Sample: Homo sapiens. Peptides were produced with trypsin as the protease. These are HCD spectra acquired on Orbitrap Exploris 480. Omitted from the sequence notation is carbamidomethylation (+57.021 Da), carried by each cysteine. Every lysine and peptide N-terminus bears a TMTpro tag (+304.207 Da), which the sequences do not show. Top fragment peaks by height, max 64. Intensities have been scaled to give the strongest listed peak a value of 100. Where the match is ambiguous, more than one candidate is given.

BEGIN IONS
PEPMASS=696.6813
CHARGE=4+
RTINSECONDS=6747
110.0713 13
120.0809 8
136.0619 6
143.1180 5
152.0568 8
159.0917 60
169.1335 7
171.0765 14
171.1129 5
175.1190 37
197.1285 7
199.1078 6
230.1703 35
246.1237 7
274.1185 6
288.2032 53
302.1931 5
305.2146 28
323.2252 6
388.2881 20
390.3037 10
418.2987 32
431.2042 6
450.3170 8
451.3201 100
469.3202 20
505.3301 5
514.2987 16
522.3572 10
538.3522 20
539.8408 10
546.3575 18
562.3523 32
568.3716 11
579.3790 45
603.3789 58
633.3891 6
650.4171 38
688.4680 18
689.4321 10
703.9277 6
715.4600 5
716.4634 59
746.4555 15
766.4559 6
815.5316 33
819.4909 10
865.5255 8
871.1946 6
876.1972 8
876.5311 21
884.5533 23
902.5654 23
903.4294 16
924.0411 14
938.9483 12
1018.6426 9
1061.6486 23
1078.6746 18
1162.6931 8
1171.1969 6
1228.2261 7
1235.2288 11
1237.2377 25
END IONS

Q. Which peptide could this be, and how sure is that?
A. LSKPTLENLTPVVLRPEIR - 0.99

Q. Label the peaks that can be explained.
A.
- y2, 288.2032
- y1, 175.1190
- b1, 418.2987
- cleaved tag, 305.2146
- y9-NH3, 1061.6486
- b3²⁺, 469.3202
- y9, 1078.6746
- y4, 514.2987
- b8²⁺, 746.4555
- y16²⁺, 924.0411
- b5²⁺, 568.3716
- a1, 390.3037
- b7²⁺, 689.4321
- y9²⁺, 539.8408
- y10-NH3, 1162.6931
- y7-NH3, 865.5255
- y12²⁺, 703.9277
- y6-NH3, 766.4559
- b2, 505.3301

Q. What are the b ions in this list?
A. b1, b2, b3, b5, b7 and b8.

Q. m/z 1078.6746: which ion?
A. Ion y9 is the peak at m/z 1078.6746: the last 9 residues (PVVLRPEIR), charge 1+.

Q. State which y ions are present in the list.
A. y1, y2, y4, y9, y12 and y16.

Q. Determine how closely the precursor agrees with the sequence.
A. Against the calculated m/z of 696.6805, the error is +1.1 ppm.